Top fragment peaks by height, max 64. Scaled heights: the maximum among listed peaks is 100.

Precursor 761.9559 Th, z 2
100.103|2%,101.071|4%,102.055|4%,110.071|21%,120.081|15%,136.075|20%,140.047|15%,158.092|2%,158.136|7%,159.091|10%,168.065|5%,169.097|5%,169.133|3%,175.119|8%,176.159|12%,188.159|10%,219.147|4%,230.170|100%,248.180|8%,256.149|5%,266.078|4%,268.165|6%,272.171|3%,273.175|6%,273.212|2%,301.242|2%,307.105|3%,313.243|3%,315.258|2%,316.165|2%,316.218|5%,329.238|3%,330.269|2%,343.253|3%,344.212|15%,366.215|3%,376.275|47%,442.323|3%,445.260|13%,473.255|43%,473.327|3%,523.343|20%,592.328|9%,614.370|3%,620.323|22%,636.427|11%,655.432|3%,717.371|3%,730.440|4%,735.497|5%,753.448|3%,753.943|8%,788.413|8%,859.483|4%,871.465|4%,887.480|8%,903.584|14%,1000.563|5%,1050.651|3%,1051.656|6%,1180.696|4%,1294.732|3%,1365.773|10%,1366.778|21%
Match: (+229.16)-NEFPAVIFK(+229.16)
Conf.: 0.99
Competing matches: none
Modifications: a TMT 6/10/11-plex tag on the N-terminus and a TMT 6/10/11-plex tag on K9 | Chemical formula: C68[13C]8H117N13[15N]2O17 | Calculated monoisotopic mass: 1521.8961 Da | Precursor error: +0.8 ppm | Intensity explained: 60% | Cleavages seen: 8 of 8
Peak labels: y1 376.275, y2 523.343, y3 636.427, y4 735.497, y6 903.584, y7 1050.651, b1 344.212, b2 473.255, b3 620.323, b4 717.371, b5 788.413, b6 887.480, b7 1000.563, a1 316.218, a2 445.260, a3 592.328, a6 859.483, int(PA) 169.097, int(PAV) 268.165, int(FPA) 316.165, immonium E 102.055, immonium F 120.081, intact tag 230.170

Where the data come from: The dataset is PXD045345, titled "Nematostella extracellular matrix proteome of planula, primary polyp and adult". The origin of the sample is Nematostella vectensis. Experimental condition: material: decellularized mesoglea (extracellular matrix). Proteins were digested with trypsin. The mass spectrometer was Q Exactive.